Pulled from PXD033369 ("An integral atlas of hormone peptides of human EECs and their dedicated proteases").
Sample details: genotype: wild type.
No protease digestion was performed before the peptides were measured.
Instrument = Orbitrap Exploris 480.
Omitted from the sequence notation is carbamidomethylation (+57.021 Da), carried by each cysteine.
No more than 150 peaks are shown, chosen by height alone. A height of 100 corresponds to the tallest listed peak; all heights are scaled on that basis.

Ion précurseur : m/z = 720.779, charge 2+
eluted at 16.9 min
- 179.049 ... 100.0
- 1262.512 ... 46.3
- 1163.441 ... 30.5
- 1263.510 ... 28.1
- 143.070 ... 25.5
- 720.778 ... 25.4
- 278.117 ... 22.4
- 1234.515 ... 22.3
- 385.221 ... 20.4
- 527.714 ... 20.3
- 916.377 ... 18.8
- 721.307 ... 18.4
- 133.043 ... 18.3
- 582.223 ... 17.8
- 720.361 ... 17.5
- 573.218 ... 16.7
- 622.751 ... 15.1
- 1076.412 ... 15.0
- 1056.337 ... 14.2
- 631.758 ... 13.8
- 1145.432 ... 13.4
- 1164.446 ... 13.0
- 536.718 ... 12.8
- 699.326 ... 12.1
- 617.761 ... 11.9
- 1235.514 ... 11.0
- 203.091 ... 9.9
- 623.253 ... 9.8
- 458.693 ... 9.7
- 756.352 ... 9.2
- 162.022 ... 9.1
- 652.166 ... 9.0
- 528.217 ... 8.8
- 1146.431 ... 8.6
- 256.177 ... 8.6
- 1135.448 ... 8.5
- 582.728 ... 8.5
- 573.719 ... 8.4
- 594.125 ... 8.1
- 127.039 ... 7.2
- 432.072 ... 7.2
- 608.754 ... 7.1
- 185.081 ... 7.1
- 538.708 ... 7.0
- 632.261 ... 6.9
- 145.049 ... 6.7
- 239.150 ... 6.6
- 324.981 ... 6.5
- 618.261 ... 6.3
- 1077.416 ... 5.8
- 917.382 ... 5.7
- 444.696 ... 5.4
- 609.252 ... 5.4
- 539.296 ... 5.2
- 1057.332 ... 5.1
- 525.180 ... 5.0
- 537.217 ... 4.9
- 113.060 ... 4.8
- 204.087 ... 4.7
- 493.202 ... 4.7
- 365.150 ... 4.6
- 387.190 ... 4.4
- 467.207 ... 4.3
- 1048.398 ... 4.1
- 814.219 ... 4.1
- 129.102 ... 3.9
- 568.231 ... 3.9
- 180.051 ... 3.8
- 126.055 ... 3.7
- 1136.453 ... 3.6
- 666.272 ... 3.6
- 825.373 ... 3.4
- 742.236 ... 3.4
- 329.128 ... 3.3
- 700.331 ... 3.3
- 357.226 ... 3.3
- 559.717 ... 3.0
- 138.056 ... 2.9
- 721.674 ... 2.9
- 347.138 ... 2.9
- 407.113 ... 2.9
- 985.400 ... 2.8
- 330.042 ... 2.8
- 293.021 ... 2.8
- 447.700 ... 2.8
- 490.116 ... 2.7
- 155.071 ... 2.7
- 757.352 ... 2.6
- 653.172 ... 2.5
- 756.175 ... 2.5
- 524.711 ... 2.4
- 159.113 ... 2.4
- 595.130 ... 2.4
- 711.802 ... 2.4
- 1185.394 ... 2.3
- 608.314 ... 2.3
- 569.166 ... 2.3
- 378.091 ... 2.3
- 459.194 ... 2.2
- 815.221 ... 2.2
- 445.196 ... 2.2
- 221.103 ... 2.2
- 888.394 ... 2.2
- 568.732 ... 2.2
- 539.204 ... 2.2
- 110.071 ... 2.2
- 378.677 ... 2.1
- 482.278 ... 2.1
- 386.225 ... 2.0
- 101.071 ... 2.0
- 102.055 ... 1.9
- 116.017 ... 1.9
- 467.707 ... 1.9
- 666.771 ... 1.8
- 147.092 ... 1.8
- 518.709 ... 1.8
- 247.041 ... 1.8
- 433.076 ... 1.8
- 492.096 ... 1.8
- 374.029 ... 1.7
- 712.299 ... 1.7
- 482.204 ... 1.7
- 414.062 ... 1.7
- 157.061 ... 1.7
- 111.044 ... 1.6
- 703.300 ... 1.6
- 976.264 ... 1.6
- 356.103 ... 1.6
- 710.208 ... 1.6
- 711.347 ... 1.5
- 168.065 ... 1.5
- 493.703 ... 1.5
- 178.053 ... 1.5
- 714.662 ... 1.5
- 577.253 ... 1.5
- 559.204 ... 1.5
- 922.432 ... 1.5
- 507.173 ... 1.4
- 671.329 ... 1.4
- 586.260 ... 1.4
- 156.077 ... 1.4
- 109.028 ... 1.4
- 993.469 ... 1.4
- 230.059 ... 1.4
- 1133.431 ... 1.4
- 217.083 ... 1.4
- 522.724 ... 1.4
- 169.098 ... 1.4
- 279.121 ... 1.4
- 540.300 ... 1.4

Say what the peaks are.
179.049 y(1), 278.117 y(2), 365.150 y(3), 525.180 y(4), 742.236 y(6), 1056.337 y(9), 256.177 b(2), 385.221 b(3), 482.278 b(4), 539.296 b(5), 699.326 b(6), 756.352 b(7), 378.677 b(7) 2+, 916.377 b(8), 458.693 b(8) 2+, 1076.412 b(9), 538.708 b(9) 2+, 1163.441 b(10), 582.223 b(10) 2+, 1262.512 b(11), 631.758 b(11) 2+, 347.138 y(3)-H2O, 507.173 y(4)-H2O, 239.150 b(2)-NH3, 1145.432 b(10)-H2O, 573.218 b(10)-H2O 2+, 622.751 b(11)-H2O 2+, 357.226 a(3), 671.329 a(6), 1135.448 a(10), 1234.515 a(11), 720.778 precursor 2+, 378.091 CGC internal, 102.055 immonium E, 133.043 immonium C(cam), 180.051 y(1) 13C, 279.121 y(2) 13C, 386.225 b(3) 13C, 459.194 b(8) 2+ 13C, 539.204 b(9) 2+ 13C, 540.300 b(5) 13C, 573.719 b(10)-H2O 2+ 13C, 582.728 b(10) 2+ 13C, 623.253 b(11)-H2O 2+ 13C, 632.261 b(11) 2+ 13C, 700.331 b(6) 13C, 757.352 b(7) 13C, 917.382 b(8) 13C, 1057.332 y(9) 13C, 1077.416 b(9) 13C, 1136.453 a(10) 13C, 1146.431 b(10)-H2O 13C, 1164.446 b(10) 13C, 1235.514 a(11) 13C, 1263.510 b(11) 13C

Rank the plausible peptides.
- VREPGCGCCSVC [0.99]

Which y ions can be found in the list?
y1, y2, y3, y4, y6 and y9.

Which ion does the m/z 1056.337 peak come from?
That peak, m/z 1056.337, is y(9): the last 9 residues (PGCGCCSVC), charge 1+.

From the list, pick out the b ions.
b2, b3, b4, b5, b6, b7, b8, b9, b10 and b11.

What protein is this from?
Insulin-like growth factor-binding protein 2 (IGFBP2, P18065), residues 79 to 90.